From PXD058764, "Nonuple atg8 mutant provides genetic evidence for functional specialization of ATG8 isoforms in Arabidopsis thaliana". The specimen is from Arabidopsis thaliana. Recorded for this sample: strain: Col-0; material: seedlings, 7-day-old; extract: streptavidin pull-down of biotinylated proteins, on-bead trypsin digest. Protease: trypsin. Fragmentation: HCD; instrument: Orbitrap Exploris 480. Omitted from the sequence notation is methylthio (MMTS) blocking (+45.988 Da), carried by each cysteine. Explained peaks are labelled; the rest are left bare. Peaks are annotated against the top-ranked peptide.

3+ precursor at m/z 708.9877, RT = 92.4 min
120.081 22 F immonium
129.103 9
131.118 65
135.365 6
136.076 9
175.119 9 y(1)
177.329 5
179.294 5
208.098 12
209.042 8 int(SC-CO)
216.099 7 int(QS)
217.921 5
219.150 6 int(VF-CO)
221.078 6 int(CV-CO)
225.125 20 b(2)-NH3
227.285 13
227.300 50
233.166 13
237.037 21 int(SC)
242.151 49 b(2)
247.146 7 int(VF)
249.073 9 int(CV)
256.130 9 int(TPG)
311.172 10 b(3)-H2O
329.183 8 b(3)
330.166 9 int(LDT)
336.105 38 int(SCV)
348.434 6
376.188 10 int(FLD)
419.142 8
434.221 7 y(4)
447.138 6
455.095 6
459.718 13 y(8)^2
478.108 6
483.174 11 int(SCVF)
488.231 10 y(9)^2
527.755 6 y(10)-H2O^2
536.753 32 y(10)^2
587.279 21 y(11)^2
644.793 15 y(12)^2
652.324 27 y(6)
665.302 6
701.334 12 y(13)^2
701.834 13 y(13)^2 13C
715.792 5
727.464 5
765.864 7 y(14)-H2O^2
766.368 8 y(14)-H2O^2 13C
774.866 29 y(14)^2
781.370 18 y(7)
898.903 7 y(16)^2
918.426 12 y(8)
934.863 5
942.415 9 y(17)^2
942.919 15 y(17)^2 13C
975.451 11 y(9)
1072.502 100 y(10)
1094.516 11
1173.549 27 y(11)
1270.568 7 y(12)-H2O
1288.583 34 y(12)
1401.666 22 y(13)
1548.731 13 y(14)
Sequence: LQSCVFLDTPGHEAFGAMR
Certainty: 90%
Modified residues: only the fixed ones
Molecular formula: C92H141N25O27S3
Monoisotopic mass: 2123.9591 Da
Error: -8.4 ppm
Cleavages seen: 13 of 18
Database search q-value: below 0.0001
Observed mass: 2123.941 Da
Order not fixed by the main ion series: L1-Q2, C4-V5, A14-F15, G16-M18